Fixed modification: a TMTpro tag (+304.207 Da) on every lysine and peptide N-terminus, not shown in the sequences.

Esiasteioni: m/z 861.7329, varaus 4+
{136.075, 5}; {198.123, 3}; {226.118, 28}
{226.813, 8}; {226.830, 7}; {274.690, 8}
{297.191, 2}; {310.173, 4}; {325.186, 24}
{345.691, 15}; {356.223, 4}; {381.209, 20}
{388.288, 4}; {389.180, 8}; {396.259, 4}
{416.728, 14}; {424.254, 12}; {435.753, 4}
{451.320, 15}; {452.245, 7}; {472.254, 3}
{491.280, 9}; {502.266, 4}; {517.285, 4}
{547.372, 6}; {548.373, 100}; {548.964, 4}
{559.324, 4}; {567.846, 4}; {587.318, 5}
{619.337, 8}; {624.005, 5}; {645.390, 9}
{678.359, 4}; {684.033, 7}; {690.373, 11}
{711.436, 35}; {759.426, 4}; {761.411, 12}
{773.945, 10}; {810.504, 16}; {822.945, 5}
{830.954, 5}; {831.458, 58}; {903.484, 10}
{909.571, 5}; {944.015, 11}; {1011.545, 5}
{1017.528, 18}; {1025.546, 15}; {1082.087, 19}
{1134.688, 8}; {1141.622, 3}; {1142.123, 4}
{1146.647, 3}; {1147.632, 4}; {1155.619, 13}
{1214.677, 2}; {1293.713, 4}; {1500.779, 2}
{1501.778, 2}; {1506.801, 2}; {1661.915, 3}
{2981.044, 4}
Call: ADQAAAANPKDPQYLFPQVVYPK 99%
Matched intensity: 75%; Protein: Outer membrane protein beta-barrel domain-containing protein (Bd2370, Q6MKL8); Location: 117-139; Organism: Bdellovibrio bacteriovorus
Peak annotations:
548.373: y2
831.458: b11++
711.436: y3
226.118: internal PQ
325.186: internal PQV
1082.087: b15++
1017.528: b8
810.504: y4
1025.546: b14++
451.320: y1
1155.619: b16++
761.411: b5
424.254: internal PQVV
690.373: b4
944.015: b13++
903.484: b7
773.945: b10++
645.390: internal PKD
491.280: b2
389.180: internal PQY
1134.688: y7
274.690: y2++
619.337: b3
909.571: y5
822.945: b11-NH3++
587.318: internal PQVVY
136.075: imm Y
502.266: internal PQYL
567.846: y7++
356.223: y3++
472.254: internal FPQV
1661.915: b11
198.123: internal PQ-CO

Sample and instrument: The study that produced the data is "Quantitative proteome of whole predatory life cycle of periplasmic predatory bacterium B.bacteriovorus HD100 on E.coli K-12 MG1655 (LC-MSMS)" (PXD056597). The biological source of the sample is Bdellovibrio bacteriovorus HD100. Enzyme used for proteolysis: trypsin. The spectra were recorded on Orbitrap Fusion Lumos.